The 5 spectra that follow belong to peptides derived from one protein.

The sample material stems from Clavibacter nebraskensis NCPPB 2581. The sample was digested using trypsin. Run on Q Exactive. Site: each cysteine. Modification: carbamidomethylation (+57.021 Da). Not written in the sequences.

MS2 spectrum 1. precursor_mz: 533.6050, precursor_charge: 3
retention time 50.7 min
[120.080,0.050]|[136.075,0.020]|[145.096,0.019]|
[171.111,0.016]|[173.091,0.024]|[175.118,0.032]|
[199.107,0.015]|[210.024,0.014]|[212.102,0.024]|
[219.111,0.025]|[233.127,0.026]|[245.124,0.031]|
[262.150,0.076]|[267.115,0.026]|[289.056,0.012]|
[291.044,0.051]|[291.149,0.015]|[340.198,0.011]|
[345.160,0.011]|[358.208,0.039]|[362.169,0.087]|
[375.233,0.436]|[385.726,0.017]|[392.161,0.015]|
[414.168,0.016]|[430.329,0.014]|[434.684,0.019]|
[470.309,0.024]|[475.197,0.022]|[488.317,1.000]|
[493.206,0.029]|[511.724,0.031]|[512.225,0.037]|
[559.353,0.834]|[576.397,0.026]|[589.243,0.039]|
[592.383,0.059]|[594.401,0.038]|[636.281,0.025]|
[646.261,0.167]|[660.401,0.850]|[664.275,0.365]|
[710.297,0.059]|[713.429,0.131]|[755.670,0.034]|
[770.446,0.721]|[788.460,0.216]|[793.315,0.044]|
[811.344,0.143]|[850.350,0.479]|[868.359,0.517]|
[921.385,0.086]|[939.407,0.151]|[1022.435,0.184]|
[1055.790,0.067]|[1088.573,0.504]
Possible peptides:
* TPYMGGGFGATALLSR: 0.99
Annotation:
[120.080,0.050] "F immonium"|[136.075,0.020] "Y immonium"|[145.096,0.019] "int AT-CO"|
[171.111,0.016] "a2"|[173.091,0.024] "int AT"|[175.118,0.032] "y1"|
[199.107,0.015] "b2"|[210.024,0.014] "?"|[212.102,0.024] "?"|
[219.111,0.025] "?"|[233.127,0.026] "?"|[245.124,0.031] "y2-NH3"|
[262.150,0.076] "y2"|[267.115,0.026] "?"|[289.056,0.012] "?"|
[291.044,0.051] "?"|[291.149,0.015] "?"|[340.198,0.011] "?"|
[345.160,0.011] "?"|[358.208,0.039] "y3-NH3"|[362.169,0.087] "b3"|
[375.233,0.436] "y3"|[385.726,0.017] "y8-H2O^2"|[392.161,0.015] "int PYM"|
[414.168,0.016] "?"|[430.329,0.014] "?"|[434.684,0.019] "?"|
[470.309,0.024] "y4-H2O"|[475.197,0.022] "b4-H2O"|[488.317,1.000] "y4"|
[493.206,0.029] "b4"|[511.724,0.031] "?"|[512.225,0.037] "?"|
[559.353,0.834] "y5"|[576.397,0.026] "?"|[589.243,0.039] "b6-H2O"|
[592.383,0.059] "?"|[594.401,0.038] "?"|[636.281,0.025] "a7"|
[646.261,0.167] "b7-H2O"|[660.401,0.850] "y6"|[664.275,0.365] "b7"|
[710.297,0.059] "?"|[713.429,0.131] "y7-H2O"|[755.670,0.034] "?"|
[770.446,0.721] "y8-H2O"|[788.460,0.216] "y8"|[793.315,0.044] "?"|
[811.344,0.143] "b8"|[850.350,0.479] "b9-H2O"|[868.359,0.517] "b9"|
[921.385,0.086] "b10-H2O"|[939.407,0.151] "b10"|[1022.435,0.184] "b11-H2O"|
[1055.790,0.067] "?"|[1088.573,0.504] "y12-H2O"

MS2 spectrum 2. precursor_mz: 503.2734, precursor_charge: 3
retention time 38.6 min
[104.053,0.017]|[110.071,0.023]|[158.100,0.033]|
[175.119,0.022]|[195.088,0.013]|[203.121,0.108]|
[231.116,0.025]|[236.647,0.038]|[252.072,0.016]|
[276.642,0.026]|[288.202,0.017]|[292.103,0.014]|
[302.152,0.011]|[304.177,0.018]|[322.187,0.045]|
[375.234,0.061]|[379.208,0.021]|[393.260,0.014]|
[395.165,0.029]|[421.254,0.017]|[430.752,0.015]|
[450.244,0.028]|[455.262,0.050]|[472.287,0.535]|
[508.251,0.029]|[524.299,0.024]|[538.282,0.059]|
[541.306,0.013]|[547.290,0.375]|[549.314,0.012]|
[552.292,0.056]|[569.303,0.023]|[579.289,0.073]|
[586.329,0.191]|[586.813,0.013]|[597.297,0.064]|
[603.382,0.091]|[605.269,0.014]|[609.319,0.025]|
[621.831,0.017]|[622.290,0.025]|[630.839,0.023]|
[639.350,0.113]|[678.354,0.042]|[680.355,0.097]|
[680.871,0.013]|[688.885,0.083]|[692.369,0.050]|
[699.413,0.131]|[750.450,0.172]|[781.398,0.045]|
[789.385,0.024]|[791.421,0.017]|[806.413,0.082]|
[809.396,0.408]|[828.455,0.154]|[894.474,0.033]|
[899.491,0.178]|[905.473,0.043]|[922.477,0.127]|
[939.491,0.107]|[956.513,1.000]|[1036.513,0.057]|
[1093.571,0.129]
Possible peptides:
* MVALHGAELNPSIR: 0.99
Annotation:
[104.053,0.017] "M immonium"|[110.071,0.023] "H immonium"|[158.100,0.033] "?"|
[175.119,0.022] "y1"|[195.088,0.013] "int HG"|[203.121,0.108] "a2"|
[231.116,0.025] "b2"|[236.647,0.038] "y4^2"|[252.072,0.016] "?"|
[276.642,0.026] "?"|[288.202,0.017] "y2"|[292.103,0.014] "?"|
[302.152,0.011] "b3"|[304.177,0.018] "?"|[322.187,0.045] "int ALH"|
[375.234,0.061] "y3"|[379.208,0.021] "int ALHG"|[393.260,0.014] "?"|
[395.165,0.029] "int HGAE"|[421.254,0.017] "int VALH"|[430.752,0.015] "?"|
[450.244,0.028] "?"|[455.262,0.050] "y4-NH3"|[472.287,0.535] "y4"|
[508.251,0.029] "?"|[524.299,0.024] "a5"|[538.282,0.059] "y10-H2O^2"|
[541.306,0.013] "?"|[547.290,0.375] "y10^2"|[549.314,0.012] "?"|
[552.292,0.056] "b5"|[569.303,0.023] "y5-NH3"|[579.289,0.073] "?"|
[586.329,0.191] "y5"|[586.813,0.013] "?"|[597.297,0.064] "?"|
[603.382,0.091] "?"|[605.269,0.014] "?"|[609.319,0.025] "b6"|
[621.831,0.017] "?"|[622.290,0.025] "?"|[630.839,0.023] "y12-NH3^2"|
[639.350,0.113] "y12^2"|[678.354,0.042] "?"|[680.355,0.097] "b7"|
[680.871,0.013] "?"|[688.885,0.083] "y13^2"|[692.369,0.050] "?"|
[699.413,0.131] "y6"|[750.450,0.172] "?"|[781.398,0.045] "a8"|
[789.385,0.024] "?"|[791.421,0.017] "?"|[806.413,0.082] "?"|
[809.396,0.408] "b8"|[828.455,0.154] "y7"|[894.474,0.033] "?"|
[899.491,0.178] "y8"|[905.473,0.043] "?"|[922.477,0.127] "b9"|
[939.491,0.107] "y9-NH3"|[956.513,1.000] "y9"|[1036.513,0.057] "b10"|
[1093.571,0.129] "y10"

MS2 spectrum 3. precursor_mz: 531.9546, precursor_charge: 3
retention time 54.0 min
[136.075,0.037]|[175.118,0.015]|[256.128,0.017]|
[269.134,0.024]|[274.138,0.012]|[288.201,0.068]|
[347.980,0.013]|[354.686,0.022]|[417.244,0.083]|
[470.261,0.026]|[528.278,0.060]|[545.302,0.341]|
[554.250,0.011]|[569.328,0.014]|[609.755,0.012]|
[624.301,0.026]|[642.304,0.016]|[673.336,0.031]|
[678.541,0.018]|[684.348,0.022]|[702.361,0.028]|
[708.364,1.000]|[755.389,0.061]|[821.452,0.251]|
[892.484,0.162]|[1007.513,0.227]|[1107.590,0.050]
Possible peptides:
* TTALTVDALYQEIR: 0.99
Annotation:
[136.075,0.037] "Y immonium"|[175.118,0.015] "y1"|[256.128,0.017] "b3-H2O"|
[269.134,0.024] "?"|[274.138,0.012] "b3"|[288.201,0.068] "y2"|
[347.980,0.013] "?"|[354.686,0.022] "y5^2"|[417.244,0.083] "y3"|
[470.261,0.026] "b5-H2O"|[528.278,0.060] "y4-NH3"|[545.302,0.341] "y4"|
[554.250,0.011] "?"|[569.328,0.014] "b6-H2O"|[609.755,0.012] "?"|
[624.301,0.026] "?"|[642.304,0.016] "?"|[673.336,0.031] "?"|
[678.541,0.018] "?"|[684.348,0.022] "b7-H2O"|[702.361,0.028] "b7"|
[708.364,1.000] "y5"|[755.389,0.061] "b8-H2O"|[821.452,0.251] "y6"|
[892.484,0.162] "y7"|[1007.513,0.227] "y8"|[1107.590,0.050] "?"

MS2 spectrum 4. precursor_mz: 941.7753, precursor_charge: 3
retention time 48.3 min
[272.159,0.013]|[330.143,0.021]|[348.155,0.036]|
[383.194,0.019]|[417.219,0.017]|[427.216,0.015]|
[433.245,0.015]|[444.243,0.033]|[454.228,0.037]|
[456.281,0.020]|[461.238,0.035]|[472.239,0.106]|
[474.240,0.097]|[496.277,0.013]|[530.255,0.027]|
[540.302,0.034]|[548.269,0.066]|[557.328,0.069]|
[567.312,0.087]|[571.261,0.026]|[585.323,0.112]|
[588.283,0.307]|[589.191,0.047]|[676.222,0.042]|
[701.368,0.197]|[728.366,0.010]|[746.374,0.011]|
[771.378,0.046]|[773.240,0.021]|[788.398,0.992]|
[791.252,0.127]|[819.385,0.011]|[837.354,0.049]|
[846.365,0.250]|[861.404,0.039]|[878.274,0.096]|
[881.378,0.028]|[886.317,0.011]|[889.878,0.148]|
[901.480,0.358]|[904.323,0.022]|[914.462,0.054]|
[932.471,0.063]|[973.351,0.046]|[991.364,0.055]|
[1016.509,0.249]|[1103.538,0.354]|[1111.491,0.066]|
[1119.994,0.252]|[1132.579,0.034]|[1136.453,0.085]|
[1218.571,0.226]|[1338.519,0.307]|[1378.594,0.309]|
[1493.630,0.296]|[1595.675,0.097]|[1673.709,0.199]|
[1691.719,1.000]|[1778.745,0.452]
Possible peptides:
* LAETGIPSYLSPTDCDSDISINGGGQR: 0.99
Annotation:
[272.159,0.013] "int TGI"|[330.143,0.021] "int PSY-H2O"|[348.155,0.036] "int PSY"|
[383.194,0.019] "?"|[417.219,0.017] "y4"|[427.216,0.015] "?"|
[433.245,0.015] "?"|[444.243,0.033] "a5"|[454.228,0.037] "b5-H2O"|
[456.281,0.020] "?"|[461.238,0.035] "int IPSY"|[472.239,0.106] "b5"|
[474.240,0.097] "y5"|[496.277,0.013] "?"|[530.255,0.027] "?"|
[540.302,0.034] "?"|[548.269,0.066] "int PSYLS"|[557.328,0.069] "a6"|
[567.312,0.087] "b6-H2O"|[571.261,0.026] "y6-NH3"|[585.323,0.112] "b6"|
[588.283,0.307] "y6"|[589.191,0.047] "int PTDCD"|[676.222,0.042] "int PTDCDS"|
[701.368,0.197] "y7"|[728.366,0.010] "?"|[746.374,0.011] "?"|
[771.378,0.046] "y8-NH3"|[773.240,0.021] "?"|[788.398,0.992] "y8"|
[791.252,0.127] "?"|[819.385,0.011] "?"|[837.354,0.049] "y16-H2O^2"|
[846.365,0.250] "y16^2"|[861.404,0.039] "?"|[878.274,0.096] "?"|
[881.378,0.028] "?"|[886.317,0.011] "?"|[889.878,0.148] "y17^2"|
[901.480,0.358] "y9"|[904.323,0.022] "?"|[914.462,0.054] "b9-H2O"|
[932.471,0.063] "b9"|[973.351,0.046] "?"|[991.364,0.055] "?"|
[1016.509,0.249] "y10"|[1103.538,0.354] "y11"|[1111.491,0.066] "y21-NH3^2"|
[1119.994,0.252] "y21^2"|[1132.579,0.034] "b11"|[1136.453,0.085] "?"|
[1218.571,0.226] "y12"|[1338.519,0.307] "?"|[1378.594,0.309] "y13"|
[1493.630,0.296] "y14"|[1595.675,0.097] "?"|[1673.709,0.199] "y16-H2O"|
[1691.719,1.000] "y16"|[1778.745,0.452] "y17"

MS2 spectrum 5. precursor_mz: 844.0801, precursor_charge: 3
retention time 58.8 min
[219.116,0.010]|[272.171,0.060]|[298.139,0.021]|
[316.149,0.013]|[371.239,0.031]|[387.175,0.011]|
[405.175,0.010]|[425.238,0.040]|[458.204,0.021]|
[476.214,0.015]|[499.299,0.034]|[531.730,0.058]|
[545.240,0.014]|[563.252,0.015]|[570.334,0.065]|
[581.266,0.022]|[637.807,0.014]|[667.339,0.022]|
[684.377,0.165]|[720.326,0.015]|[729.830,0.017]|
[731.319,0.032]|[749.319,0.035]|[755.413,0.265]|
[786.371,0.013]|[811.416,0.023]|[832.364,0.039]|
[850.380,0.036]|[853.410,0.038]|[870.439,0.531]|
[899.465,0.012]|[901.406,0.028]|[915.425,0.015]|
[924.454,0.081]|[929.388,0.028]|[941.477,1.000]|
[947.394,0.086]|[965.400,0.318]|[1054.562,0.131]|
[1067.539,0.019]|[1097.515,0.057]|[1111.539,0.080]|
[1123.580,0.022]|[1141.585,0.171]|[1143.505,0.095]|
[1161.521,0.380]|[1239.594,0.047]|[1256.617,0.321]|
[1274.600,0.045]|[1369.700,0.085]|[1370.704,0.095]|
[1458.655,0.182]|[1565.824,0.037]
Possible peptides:
* M(+15.99)VGTASWTDPVLDSLADANAQVPR: 0.99
Annotation:
[219.116,0.010] "a2"|[272.171,0.060] "y2"|[298.139,0.021] "int LDS-H2O"|
[316.149,0.013] "int LDS"|[371.239,0.031] "y3"|[387.175,0.011] "?"|
[405.175,0.010] "b4"|[425.238,0.040] "int DPVL"|[458.204,0.021] "b5-H2O"|
[476.214,0.015] "b5"|[499.299,0.034] "y4"|[531.730,0.058] "?"|
[545.240,0.014] "b6-H2O"|[563.252,0.015] "b6"|[570.334,0.065] "y5"|
[581.266,0.022] "?"|[637.807,0.014] "?"|[667.339,0.022] "?"|
[684.377,0.165] "y6"|[720.326,0.015] "?"|[729.830,0.017] "?"|
[731.319,0.032] "b7-H2O"|[749.319,0.035] "b7"|[755.413,0.265] "y7"|
[786.371,0.013] "b8-CH4SO"|[811.416,0.023] "?"|[832.364,0.039] "b8-H2O"|
[850.380,0.036] "b8"|[853.410,0.038] "y8-NH3"|[870.439,0.531] "y8"|
[899.465,0.012] "?"|[901.406,0.028] "b9-CH4SO"|[915.425,0.015] "?"|
[924.454,0.081] "y9-NH3"|[929.388,0.028] "?"|[941.477,1.000] "y9"|
[947.394,0.086] "b9-H2O"|[965.400,0.318] "b9"|[1054.562,0.131] "y10"|
[1067.539,0.019] "?"|[1097.515,0.057] "b11-CH4SO"|[1111.539,0.080] "?"|
[1123.580,0.022] "y11-H2O"|[1141.585,0.171] "y11"|[1143.505,0.095] "b11-H2O"|
[1161.521,0.380] "b11"|[1239.594,0.047] "y12-NH3"|[1256.617,0.321] "y12"|
[1274.600,0.045] "b12"|[1369.700,0.085] "y13"|[1370.704,0.095] "y13 13C"|
[1458.655,0.182] "b14-H2O"|[1565.824,0.037] "y15"

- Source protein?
  Fe3+-siderophore ABC transporter,substrate binding protein (CMN_00335, A0AAI8ZG53).

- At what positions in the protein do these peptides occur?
  MVGTASWTDPVLDSLADANAQVPR (85-108), LAETGIPSYLSPTDCDSDISINGGGQR (146-172), TTALTVDALYQEIR (173-186), TPYMGGGFGATALLSR (232-247), MVALHGAELNPSIR (317-330).

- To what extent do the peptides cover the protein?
  The coverage comes to 95 of 349 residues, or 27%.